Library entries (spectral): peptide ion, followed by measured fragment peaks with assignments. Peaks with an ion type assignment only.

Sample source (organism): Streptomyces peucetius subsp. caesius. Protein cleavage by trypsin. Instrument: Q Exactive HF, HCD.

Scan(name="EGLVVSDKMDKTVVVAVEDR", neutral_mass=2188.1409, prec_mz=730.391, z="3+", mz_array=[169.061, 171.150, 175.119, 187.071, 199.145, 272.163, 282.146, 290.146, 300.156, 371.231, 381.212, 399.225, 518.258, 589.295, 688.365, 787.431, 846.438, 886.501, 895.968, 896.472, 987.547, 1230.667], intensity_array=[21, 17, 73, 63, 13, 15, 18, 34, 79, 22, 25, 23, 38, 75, 100, 99, 18, 41, 23, 30, 38, 13], assignment=["b2-18", "int VV-28", "y1", "b2", "int VV", "a3", "b3-18", "y2", "b3", "a4", "b4-18", "b4", "y4", "y5", "y6", "y7", "y15(2+)", "y8", "y16(2+)", "y16(2+) iso1", "y9", "y11"])
Match probability: 99%